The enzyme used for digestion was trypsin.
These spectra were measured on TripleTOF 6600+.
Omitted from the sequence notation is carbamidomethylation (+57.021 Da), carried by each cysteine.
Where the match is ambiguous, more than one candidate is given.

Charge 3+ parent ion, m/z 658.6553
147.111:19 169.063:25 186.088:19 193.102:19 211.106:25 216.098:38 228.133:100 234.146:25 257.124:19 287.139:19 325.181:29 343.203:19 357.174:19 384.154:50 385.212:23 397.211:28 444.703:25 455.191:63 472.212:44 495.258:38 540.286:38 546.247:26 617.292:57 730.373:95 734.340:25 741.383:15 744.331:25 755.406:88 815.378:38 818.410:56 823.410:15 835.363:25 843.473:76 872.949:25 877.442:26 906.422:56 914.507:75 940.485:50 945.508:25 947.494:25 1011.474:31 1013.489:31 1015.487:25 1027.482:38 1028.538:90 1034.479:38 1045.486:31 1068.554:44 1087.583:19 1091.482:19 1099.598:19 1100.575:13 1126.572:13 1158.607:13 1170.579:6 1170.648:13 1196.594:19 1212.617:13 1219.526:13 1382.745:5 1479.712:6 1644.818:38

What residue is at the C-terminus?
K (lysine).

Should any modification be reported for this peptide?
No, none.

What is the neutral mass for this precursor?
Take the m/z, subtract 1.00728, multiply what remains by 3, and you get 1972.944 Da.

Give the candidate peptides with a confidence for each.
GYMRPETAQGQFLNFSK [0.99]

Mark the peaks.
147.111 (y1 +K); 234.146 (y2 +S); 495.258 (y4 +NF); 755.406 (y6 +FL); 940.485 (y8 +GQ); 1068.554 (y9 +Q); 877.442 (y15++); 734.340 (b6); 835.363 (b7 +T); 906.422 (b8 +A); 1034.479 (b9 +Q); 1091.482 (b10 +G); 546.247 (b10++); 1479.712 (b13 +QFL); 444.703 (b8-H2O++); 257.124 (int(AQG))
Probable co-eluting peptide: SGAANAILGYYSK, charge 2, m/z 657.84; its peaks: 216.098 (b3); 287.139 (b4); 397.211 (y3); 617.292 (y5); 914.507 (y8)